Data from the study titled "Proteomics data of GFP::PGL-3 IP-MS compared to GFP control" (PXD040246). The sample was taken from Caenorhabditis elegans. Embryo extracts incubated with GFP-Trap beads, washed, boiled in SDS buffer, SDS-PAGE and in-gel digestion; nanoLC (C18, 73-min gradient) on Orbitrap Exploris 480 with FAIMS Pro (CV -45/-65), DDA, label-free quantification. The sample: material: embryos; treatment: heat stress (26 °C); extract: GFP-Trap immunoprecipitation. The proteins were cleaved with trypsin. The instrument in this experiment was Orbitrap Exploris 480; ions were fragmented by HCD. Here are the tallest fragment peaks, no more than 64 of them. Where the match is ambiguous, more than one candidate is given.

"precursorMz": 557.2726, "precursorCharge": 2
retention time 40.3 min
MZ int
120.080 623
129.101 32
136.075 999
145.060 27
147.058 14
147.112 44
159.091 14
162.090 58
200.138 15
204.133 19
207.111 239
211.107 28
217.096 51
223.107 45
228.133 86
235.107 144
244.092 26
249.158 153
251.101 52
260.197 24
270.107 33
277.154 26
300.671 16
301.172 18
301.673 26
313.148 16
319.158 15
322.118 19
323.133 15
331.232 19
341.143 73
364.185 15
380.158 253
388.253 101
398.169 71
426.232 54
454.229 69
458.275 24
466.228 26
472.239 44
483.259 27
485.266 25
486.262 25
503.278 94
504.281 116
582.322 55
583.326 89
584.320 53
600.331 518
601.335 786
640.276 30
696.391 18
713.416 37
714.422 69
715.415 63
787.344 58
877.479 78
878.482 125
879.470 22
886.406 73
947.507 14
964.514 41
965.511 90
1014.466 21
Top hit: VQVFC(pam)FDGK - leaning
Observed mass: 1112.531 Da
Fragment annotation: Imm-F = 120.08, b2 = 228.13, y7 = 886.41, y6 = 787.34, y1 = 147.11, y1-H2O = 129.10, y5 = 640.28, b2-NH3 = 211.11, y4 = 466.23, y8 = 1014.47, y2 = 204.13, y3 = 319.16, a2 = 200.14